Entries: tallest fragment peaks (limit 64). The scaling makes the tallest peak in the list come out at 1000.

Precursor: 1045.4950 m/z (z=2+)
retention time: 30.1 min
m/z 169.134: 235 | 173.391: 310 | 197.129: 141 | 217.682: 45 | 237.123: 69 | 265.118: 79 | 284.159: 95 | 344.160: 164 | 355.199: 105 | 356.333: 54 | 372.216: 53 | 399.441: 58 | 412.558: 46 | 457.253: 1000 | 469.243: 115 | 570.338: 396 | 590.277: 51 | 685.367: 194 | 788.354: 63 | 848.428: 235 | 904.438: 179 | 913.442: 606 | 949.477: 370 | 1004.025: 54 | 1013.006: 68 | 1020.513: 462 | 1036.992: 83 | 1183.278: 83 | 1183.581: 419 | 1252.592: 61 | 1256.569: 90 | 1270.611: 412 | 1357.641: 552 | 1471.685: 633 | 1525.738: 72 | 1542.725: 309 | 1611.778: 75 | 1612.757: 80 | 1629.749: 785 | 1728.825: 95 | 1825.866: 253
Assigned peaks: 457.253: y5, 570.338: y6 +I, 685.367: y7 +D, 848.428: y8 +Y, 949.477: y9 +T, 1020.513: y10 +A, 1183.581: y11 +Y, 1270.611: y12 +S, 1357.641: y13 +S, 1471.685: y14 +N, 1542.725: y15 +A, 1629.749: y16 +S, 1728.825: y17 +V, 1825.866: y18 +P, 913.442: y18++, 265.118: b2 +YT, 1252.592: y12-H2O, 904.438: y18-H2O++, 344.160: b3-H2O, 237.123: a2, 1036.992: precursor-NH3++, 169.134: internal-PV-CO, 197.129: internal-PV, 284.159: internal-PVS, 355.199: internal-PVSA, 469.243: internal-PVSAN
Possible identities:
* YTPVSANSSYATYDIPGGAR | 99%
Chemical formula: C92H136N24O32 | Backbone bonds with an ion: 14 of 19 | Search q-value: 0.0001 | Organism: Ferrimicrobium acidiphilum | Precursor neutral mass: 2088.975 Da | Residues whose order the peaks leave open: Y1-T2, P16-R20

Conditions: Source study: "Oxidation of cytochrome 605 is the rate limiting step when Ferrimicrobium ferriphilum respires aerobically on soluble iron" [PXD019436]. The sample comes from Ferrimicrobium acidiphilum DSM 19497. Recorded for this sample: run type: fraction series; strain: DSM 19497; material: cells; fraction: basic reverse phase fraction 09. Digestion was done with trypsin. MS/MS on Orbitrap Fusion, fragmentation by HCD.